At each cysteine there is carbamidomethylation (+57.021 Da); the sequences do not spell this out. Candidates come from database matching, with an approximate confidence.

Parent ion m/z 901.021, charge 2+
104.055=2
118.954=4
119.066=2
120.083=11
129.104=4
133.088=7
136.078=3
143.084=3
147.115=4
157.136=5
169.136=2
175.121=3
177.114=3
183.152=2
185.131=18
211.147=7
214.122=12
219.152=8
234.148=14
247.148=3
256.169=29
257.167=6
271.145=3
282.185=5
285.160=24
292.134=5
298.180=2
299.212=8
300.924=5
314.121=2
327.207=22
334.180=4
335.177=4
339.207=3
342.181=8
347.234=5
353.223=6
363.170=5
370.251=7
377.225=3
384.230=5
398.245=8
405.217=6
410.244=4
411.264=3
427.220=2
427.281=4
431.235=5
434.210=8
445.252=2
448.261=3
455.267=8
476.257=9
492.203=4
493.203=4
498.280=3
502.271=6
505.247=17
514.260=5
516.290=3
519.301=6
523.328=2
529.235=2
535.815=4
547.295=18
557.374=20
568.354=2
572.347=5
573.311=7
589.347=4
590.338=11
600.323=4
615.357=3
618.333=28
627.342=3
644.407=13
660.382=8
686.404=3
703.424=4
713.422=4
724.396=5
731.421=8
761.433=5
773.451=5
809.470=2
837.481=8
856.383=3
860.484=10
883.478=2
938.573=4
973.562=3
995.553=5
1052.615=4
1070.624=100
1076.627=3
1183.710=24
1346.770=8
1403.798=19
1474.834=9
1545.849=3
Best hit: IAAAAGYLPLSESPLISK
Estimated probability: 0.99
Modified residues: none
Share of listed intensity explained: 65%
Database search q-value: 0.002
Precursor neutral mass: 1800.027 Da
Interpreted peaks: y1 = 147.115, y2 = 234.148, y3 = 347.234, y5 = 557.374, y6 = 644.407, y7 = 773.451, y8 = 860.484, y9 = 973.562, y10 = 1070.624, y10(2+) = 535.815, y11 = 1183.710, y12 = 1346.770, y13 = 1403.798, y14 = 1474.834, b2 = 185.131, b3 = 256.169, b4 = 327.207, b5 = 398.245, b6 = 455.267, b7 = 618.333, b8 = 731.421, y1-18 = 129.104, y10-18 = 1052.615, b7-18 = 600.323, a2 = 157.136, a4 = 299.212, a5 = 370.251, a7 = 590.338, a8 = 703.424, internal AA = 143.084, internal LP-28 = 183.152, internal LP = 211.147, internal AAA = 214.122, internal AAAG = 271.145, internal AAAA = 285.160, internal AGY = 292.134, internal PLS = 298.180, internal GYL = 334.180, internal AAGY = 363.170, internal AGYL = 405.217, internal LPLS = 411.264, internal GYLP = 431.235, internal PLSES = 514.260, imm Y = 136.078

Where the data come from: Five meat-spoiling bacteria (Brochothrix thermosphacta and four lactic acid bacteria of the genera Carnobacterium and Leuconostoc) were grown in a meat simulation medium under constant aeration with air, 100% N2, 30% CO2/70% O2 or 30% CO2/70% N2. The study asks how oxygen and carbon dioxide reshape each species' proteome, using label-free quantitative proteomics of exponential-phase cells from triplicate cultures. Sample details: material: bacterial cells; medium: meat simulation medium; time: exponential growth phase. Digested with trypsin. Measured on Q Exactive HF-X (HCD).